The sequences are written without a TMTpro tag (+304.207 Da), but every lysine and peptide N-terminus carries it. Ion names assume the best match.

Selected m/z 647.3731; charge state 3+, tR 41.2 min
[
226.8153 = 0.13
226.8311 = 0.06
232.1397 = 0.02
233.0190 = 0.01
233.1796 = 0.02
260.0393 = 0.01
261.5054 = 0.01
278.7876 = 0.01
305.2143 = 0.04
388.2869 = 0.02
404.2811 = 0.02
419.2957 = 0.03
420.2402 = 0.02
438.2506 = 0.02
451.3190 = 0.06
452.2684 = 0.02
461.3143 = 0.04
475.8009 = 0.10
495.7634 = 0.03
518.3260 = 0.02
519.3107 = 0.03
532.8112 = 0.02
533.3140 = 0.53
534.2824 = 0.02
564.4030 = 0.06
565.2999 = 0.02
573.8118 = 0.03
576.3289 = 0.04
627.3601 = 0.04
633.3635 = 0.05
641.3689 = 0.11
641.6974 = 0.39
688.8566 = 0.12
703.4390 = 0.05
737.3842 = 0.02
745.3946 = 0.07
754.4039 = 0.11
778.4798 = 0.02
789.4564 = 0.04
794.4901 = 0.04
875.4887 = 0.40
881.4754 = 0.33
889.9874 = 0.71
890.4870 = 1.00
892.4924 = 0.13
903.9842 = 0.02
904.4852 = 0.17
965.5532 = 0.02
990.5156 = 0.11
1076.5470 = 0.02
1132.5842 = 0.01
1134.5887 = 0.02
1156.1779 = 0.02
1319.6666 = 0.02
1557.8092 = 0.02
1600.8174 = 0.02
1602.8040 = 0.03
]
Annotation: 533.3140 y6²⁺; 875.4887 b5; 641.6974 precursor-NH3³⁺; 688.8566 b9²⁺; 641.3689 precursor-H2O³⁺; 990.5156 b6; 475.8009 y5²⁺; 745.3946 b10²⁺; 451.3190 y1; 564.4030 y2; 703.4390 b3; 461.3143 b1; 305.2143 intact tag; 794.4901 y4; 573.8118 b7²⁺; 495.7634 b6²⁺; 565.2999 b7-NH3²⁺; 438.2506 b5²⁺
Sequence: RIEGDDRTELK
Chance of being right: 0.99
Elemental formula: C70[13C]14H144N20[15N]4O27
Calculated mass: 1939.0984 Da
Matched intensity: 40%
Bonds covered: 7 of 10
Stretches of unproven order: I2-E3, G4-D5, T8-E9

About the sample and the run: Protein digestion was performed with trypsin. Spectrometer: Orbitrap Fusion Lumos.